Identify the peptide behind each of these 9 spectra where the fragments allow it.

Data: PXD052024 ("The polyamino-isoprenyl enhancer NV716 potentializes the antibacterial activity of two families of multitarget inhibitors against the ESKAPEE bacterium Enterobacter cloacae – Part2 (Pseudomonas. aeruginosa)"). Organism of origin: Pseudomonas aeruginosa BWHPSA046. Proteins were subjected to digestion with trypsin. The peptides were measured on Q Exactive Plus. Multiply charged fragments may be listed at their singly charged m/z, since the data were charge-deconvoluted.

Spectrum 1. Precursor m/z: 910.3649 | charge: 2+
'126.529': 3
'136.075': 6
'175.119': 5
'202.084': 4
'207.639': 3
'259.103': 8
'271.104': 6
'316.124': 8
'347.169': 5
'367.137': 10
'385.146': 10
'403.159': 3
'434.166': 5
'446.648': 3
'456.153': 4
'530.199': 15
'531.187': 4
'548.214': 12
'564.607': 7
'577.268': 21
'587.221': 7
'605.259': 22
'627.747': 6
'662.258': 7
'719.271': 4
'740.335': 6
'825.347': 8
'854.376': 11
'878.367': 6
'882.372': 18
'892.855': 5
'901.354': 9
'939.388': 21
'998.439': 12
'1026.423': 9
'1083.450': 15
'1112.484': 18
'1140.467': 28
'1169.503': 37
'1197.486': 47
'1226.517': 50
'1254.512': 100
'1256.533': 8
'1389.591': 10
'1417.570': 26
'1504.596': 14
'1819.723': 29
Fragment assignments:
* 136.08 = imm(Y)
* 175.12 = y1
* 202.08 = b3
* 259.10 = b4
* 316.12 = b5
* 347.17 = y3
* 385.15 = b6-H2O
* 403.16 = b6
* 548.21 = b7-H2O
* 605.26 = y7
* 627.75 = y16++
* 662.26 = b9-H2O
* 719.27 = b10-H2O
* 825.35 = y9
* 882.37 = y10
* 901.35 = p-H2O++
* 939.39 = y11
* 1026.42 = y12
* 1083.45 = y13
* 1140.47 = y14
* 1197.49 = y15
* 1254.51 = y16
* 1417.57 = y17
* 1504.60 = y18
* 1819.72 = p
Top hit: GGSGGSYGGGGSGGGYGGGSGS(+27.99)R
Chance of being right: 0.75
Competing matches: GGSGGSYGGGGSGGGYGGGS(+27.99)GSR, probability 0.05

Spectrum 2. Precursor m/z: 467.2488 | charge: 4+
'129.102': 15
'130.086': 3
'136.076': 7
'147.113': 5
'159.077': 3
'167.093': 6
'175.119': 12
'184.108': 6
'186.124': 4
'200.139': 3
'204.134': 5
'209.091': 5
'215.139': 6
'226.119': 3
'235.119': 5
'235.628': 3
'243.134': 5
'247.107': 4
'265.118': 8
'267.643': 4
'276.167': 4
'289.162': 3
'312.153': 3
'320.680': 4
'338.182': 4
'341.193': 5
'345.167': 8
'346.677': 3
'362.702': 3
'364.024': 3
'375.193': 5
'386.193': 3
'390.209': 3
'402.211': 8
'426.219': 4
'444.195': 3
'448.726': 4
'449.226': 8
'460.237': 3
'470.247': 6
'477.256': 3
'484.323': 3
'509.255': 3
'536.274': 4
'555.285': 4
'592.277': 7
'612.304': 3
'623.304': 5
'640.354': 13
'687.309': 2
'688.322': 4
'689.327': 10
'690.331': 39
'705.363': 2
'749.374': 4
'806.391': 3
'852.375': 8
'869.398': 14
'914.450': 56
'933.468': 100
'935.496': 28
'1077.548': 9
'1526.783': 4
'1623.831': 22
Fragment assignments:
* 129.10 = y1-H2O
* 130.09 = y1-NH3
* 147.11 = y1
* 186.12 = y2-H2O
* 204.13 = y2
* 226.12 = b2-NH3
* 341.19 = y3
* 375.19 = y6++
* 460.24 = y8++
* 477.26 = b4
* 555.29 = y5
* 749.37 = y6
* 806.39 = y7
* 1077.55 = y10
* 1526.78 = y14
* 1623.83 = y15
Top hit: NKPHVNVGTIGH(+57.02)VDHGK
Chance of being right: 0.30
Competing matches: NKPHVNVGTIGHVD(+57.02)HGK, probability 0.10

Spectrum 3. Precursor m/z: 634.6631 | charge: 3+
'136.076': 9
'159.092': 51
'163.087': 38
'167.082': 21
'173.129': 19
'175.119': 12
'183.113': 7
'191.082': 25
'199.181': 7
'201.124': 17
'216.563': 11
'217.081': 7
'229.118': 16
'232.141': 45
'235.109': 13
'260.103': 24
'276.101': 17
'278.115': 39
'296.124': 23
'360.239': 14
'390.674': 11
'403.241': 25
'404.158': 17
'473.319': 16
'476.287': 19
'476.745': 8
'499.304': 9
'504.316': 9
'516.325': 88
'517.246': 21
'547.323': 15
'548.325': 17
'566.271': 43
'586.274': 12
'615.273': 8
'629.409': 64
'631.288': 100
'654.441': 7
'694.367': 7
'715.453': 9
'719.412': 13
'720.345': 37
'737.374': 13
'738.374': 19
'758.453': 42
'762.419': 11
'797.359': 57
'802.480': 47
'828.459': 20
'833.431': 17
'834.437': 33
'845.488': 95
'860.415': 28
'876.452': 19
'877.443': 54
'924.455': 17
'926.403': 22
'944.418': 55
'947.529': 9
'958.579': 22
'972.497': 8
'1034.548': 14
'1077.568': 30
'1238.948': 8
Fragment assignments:
* 173.13 = int(IS-CO)
* 175.12 = y1
* 183.11 = int(IS-H2O)
* 201.12 = int(IS)
* 217.08 = int(SE)
* 232.14 = y2
* 276.10 = b2
* 403.24 = y3
* 404.16 = b3
* 499.30 = y4-NH3
* 516.33 = y4
* 517.25 = b4
* 629.41 = y5
* 631.29 = b5
* 758.45 = y6
* 797.36 = b7-H2O
* 828.46 = y7-NH3
* 845.49 = y7
* 926.40 = b8-H2O
* 944.42 = b8
* 958.58 = y8
Top hit: M(+15.99)QQLNPSEISEIIK(+43.01)GR
Chance of being right: 0.90

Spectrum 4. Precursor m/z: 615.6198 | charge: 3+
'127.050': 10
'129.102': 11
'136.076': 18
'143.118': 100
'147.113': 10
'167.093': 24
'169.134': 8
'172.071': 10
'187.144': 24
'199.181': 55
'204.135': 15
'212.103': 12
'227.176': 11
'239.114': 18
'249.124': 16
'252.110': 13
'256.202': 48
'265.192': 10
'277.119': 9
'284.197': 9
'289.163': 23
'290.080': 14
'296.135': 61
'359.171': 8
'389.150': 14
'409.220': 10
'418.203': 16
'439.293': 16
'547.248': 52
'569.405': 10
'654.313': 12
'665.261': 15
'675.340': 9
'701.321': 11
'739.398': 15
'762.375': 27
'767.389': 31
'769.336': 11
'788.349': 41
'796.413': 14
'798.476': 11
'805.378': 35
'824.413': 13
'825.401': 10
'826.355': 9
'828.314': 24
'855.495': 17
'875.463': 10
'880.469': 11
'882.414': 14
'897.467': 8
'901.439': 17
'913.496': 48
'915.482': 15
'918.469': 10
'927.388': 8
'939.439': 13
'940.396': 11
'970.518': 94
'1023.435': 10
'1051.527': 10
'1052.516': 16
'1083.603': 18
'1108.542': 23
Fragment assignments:
* 136.08 = imm(Y)
* 249.12 = a2
* 277.12 = b2
* 289.16 = y3
* 389.15 = int(C(+57.02)EV)
* 418.20 = y4
* 547.25 = y5
* 665.26 = b5
* 701.32 = y6-NH3
* 788.35 = y7-NH3
* 805.38 = y7
* 828.31 = b6
* 901.44 = y8-NH3
* 918.47 = y8
* 927.39 = b7
Top hit: FEC(+57.02)EVYVLSK(+43.01)EEGGR
Chance of being right: 0.90

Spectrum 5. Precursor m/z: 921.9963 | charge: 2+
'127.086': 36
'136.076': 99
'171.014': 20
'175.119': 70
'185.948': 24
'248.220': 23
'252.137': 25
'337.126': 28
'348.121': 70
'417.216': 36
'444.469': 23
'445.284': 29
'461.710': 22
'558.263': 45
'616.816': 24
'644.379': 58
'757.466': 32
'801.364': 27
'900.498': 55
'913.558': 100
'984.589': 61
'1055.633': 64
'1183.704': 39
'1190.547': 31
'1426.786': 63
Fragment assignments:
* 175.12 = y1
* 417.22 = b4
* 445.28 = y3
* 644.38 = y5
* 757.47 = y6
* 913.56 = y8
* 984.59 = y9
* 1055.63 = y10
* 1183.70 = y11
* 1426.79 = y14
Top hit: IGVM(+15.99)GGEQAAGVLAQVK(+43.01)R
Chance of being right: 0.90

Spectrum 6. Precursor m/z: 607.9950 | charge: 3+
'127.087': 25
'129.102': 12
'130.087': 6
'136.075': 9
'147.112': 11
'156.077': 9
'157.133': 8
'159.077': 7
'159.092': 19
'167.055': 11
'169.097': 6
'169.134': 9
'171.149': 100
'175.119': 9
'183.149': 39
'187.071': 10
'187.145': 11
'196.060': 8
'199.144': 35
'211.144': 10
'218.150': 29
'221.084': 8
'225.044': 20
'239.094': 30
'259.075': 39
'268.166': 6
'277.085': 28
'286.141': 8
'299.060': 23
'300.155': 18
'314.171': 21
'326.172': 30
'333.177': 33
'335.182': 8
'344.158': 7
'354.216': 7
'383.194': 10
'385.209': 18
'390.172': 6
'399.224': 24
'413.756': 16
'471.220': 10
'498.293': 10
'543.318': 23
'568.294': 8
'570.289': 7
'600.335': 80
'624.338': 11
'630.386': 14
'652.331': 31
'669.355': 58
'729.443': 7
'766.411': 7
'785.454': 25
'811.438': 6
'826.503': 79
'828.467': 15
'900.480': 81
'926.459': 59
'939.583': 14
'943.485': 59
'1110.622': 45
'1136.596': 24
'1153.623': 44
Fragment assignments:
* 129.10 = y1-H2O
* 130.09 = y1-NH3
* 147.11 = y1
* 159.08 = int(DA-CO)
* 171.15 = a2
* 183.15 = int(PI-CO)
* 187.07 = int(DA)
* 199.14 = b2
* 211.14 = int(PI)
* 218.15 = y2
* 268.17 = int(GPI)
* 286.14 = int(VDA)
* 300.16 = int(DAL)
* 314.17 = b3
* 326.17 = int(PID)
* 333.18 = y3
* 344.16 = int(DGK(+43.01))
* 383.19 = int(PIDG)
* 385.21 = b4
* 399.22 = int(VDAL)
* 498.29 = b5
* 543.32 = y5
* 600.34 = y6
* 652.33 = b7-NH3
* 669.36 = b7
* 766.41 = b8
* 811.44 = y8-NH3
* 828.47 = y8
* 926.46 = y9-NH3
* 943.49 = y9
* 1136.60 = y11-NH3
* 1153.62 = y11
Top hit: VVDALGNPIDGK(+43.01)GPIDAK
Chance of being right: 0.90

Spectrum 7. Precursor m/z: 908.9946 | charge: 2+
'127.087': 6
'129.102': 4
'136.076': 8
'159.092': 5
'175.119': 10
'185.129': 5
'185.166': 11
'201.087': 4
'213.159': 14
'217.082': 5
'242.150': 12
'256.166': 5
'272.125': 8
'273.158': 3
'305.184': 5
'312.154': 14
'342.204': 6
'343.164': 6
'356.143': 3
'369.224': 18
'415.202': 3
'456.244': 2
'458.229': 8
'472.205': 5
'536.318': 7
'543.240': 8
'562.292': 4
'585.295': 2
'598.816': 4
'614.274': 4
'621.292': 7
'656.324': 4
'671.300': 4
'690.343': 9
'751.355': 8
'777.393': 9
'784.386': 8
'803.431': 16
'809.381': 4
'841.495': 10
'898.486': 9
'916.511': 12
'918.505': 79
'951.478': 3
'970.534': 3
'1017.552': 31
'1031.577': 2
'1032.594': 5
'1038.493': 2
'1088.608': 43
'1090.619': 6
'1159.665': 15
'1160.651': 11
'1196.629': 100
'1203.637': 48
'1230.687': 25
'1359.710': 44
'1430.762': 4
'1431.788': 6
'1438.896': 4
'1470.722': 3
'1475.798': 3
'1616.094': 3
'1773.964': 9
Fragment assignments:
* 136.08 = imm(Y)
* 175.12 = y1
* 185.13 = b2
* 242.15 = int(AGL)
* 256.17 = b3
* 272.13 = int(AAE)
* 343.16 = int(AAEA)
* 456.24 = b5
* 536.32 = y4
* 585.30 = b6
* 656.32 = b7
* 784.39 = b9
* 803.43 = y7-H2O
* 918.51 = y8
* 1031.58 = y9
* 1088.61 = y10
* 1230.69 = y12
* 1359.71 = y13
* 1430.76 = y14
Top hit: IAAEAEAAGLPVADYVVR at M+2
Chance of being right: 0.90

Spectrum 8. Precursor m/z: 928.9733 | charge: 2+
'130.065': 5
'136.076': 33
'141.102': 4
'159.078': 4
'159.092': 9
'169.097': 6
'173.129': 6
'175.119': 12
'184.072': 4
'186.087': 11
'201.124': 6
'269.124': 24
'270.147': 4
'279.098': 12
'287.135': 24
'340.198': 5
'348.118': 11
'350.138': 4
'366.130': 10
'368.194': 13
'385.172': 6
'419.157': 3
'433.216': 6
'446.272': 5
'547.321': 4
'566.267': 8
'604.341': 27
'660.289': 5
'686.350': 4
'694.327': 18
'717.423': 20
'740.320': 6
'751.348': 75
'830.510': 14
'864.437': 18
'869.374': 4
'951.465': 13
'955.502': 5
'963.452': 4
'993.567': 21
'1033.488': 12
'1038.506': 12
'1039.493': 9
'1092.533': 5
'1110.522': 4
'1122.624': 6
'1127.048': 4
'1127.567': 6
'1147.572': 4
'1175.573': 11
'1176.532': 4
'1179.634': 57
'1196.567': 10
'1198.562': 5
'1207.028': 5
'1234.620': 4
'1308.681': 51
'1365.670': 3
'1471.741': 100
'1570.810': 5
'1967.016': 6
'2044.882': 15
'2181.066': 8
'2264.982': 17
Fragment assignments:
* 136.08 = imm(Y)
* 159.08 = int(GT)
* 173.13 = int(TV-CO)
* 175.12 = y1
* 186.09 = b2
* 201.12 = int(TV)
* 269.12 = b3-H2O
* 287.14 = b3
* 368.19 = b4-H2O
* 446.27 = y4
* 547.32 = y5
* 604.34 = y6
* 717.42 = y7
* 830.51 = y8
* 993.57 = y9
* 1122.62 = y10
* 1179.63 = y11
* 1308.68 = y12
* 1471.74 = y13
* 1570.81 = y14
Top hit: ANTVYEGEYLLGTSIAR
Chance of being right: 0.99

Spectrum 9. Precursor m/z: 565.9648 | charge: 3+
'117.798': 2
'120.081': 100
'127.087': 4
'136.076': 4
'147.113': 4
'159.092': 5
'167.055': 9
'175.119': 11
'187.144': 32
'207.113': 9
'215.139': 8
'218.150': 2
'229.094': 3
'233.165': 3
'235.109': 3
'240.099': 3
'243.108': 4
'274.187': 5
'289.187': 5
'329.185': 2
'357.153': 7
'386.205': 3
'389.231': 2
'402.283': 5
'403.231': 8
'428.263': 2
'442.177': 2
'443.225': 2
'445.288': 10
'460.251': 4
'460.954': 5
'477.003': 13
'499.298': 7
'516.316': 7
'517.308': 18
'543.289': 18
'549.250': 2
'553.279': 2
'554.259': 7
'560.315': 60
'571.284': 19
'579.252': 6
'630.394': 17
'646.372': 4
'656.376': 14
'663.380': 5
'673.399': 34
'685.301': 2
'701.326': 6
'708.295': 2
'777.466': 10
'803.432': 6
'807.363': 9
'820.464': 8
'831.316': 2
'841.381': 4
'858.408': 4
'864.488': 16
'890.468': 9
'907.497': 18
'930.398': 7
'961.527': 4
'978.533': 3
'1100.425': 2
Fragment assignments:
* 120.08 = imm(F)
* 175.12 = y1
* 187.14 = a2
* 207.11 = int(SF-CO)
* 215.14 = b2
* 229.09 = int(NN)
* 235.11 = int(SF)
* 243.11 = int(NQ)
* 274.19 = y2
* 329.19 = b3
* 357.15 = int(NNQ)
* 386.21 = int(DK(+43.01)V)
* 428.26 = y3-NH3
* 443.23 = b4
* 445.29 = y3
* 543.29 = y4-NH3
* 554.26 = b5-NH3
* 560.32 = y4
* 571.28 = b5
* 656.38 = y5-NH3
* 673.40 = y5
* 701.33 = b6-NH3
* 820.46 = y6
* 858.41 = b8-H2O
* 890.47 = y7-NH3
* 907.50 = y7
* 978.53 = y8
Top hit: TLNNQFASFIDK(+43.01)VR
Chance of being right: 0.90